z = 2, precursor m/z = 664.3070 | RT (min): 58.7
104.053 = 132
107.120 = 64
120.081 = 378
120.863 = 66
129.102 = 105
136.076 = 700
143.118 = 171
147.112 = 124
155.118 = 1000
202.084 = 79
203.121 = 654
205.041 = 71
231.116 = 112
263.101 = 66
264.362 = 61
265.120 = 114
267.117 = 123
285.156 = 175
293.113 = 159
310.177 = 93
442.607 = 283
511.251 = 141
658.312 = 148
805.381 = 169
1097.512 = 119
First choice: VMYEFFSNYK [very strong]
Modifications: none; Monoisotopic mass: 1326.5955 Da; Precursor mass error: +3.0 ppm; Share of listed intensity explained: 59%; Observed mass: 1326.599 Da
Marked peaks:
| m/z | ion |
|---|---|
| 147.11 | y1 |
| 310.18 | y2 |
| 511.25 | y4 |
| 658.31 | y5 |
| 805.38 | y6 |
| 231.12 | b2 |
| 129.10 | y1-H2O |
| 203.12 | a2 |
| 202.08 | internal-SN |
| 265.12 | internal-YE-CO |
| 293.11 | internal-YE |
| 104.05 | imm M |
| 120.08 | imm F |
| 136.08 | imm Y |

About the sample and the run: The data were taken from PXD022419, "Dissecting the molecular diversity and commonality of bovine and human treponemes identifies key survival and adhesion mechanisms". Recorded for this sample: material: cell pellet. Protease: trypsin. The instrument in this experiment was Q Exactive.